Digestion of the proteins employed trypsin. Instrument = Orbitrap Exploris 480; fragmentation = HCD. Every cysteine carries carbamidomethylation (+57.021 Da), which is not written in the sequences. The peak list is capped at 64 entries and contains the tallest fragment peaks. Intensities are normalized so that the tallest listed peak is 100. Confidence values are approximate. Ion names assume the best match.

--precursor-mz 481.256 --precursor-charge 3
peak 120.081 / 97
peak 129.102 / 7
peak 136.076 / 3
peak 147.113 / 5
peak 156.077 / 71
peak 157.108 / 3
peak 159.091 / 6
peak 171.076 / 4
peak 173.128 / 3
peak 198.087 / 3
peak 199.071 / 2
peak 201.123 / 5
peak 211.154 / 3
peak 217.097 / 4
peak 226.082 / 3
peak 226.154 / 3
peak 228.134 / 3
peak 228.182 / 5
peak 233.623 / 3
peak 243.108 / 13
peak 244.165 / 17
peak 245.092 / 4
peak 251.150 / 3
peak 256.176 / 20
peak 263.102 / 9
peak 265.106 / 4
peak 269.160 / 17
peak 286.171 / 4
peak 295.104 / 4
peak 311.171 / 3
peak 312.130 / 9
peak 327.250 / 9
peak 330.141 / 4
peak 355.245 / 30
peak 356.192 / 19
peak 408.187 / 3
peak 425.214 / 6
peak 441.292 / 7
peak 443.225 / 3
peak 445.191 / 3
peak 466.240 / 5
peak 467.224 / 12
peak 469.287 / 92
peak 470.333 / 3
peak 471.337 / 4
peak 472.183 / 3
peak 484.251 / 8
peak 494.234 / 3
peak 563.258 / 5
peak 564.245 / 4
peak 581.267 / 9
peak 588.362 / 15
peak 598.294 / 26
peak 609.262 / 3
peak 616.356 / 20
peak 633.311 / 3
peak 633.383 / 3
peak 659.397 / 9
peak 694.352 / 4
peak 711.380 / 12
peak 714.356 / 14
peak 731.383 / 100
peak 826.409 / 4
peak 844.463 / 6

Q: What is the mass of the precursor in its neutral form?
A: 1440.746 Da, i.e. (m/z − 1.00728) × 3.

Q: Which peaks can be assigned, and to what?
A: 156.077: y1 +H, 269.160: y2 +L, 356.192: y3 +S, 484.251: y4 +Q, 598.294: y5 +N, 711.380: y6 +L, 826.409: y7 +D, 256.176: b2 +RV, 355.245: b3 +V, 469.287: b4 +N, 616.356: b5 +F, 731.383: b6 +D, 844.463: b7 +L, 251.150: y2-H2O, 466.240: y4-H2O, 467.224: y4-NH3, 233.623: y4-H2O^2+, 581.267: y5-NH3, 694.352: y6-NH3, 120.081: b2-NH3^2+, 714.356: b6-NH3, 228.182: a2, 327.250: a3, 441.292: a4, 588.362: a5, 173.128: SL-CO internal, 201.123: SL internal, 228.134: LN internal, 243.108: NQ internal, 263.102: FD internal, 312.130: NQS-H2O internal, 330.141: NQS internal, 443.225: LNQS internal

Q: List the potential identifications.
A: RVVNFDLNQSLH (confidence 99%)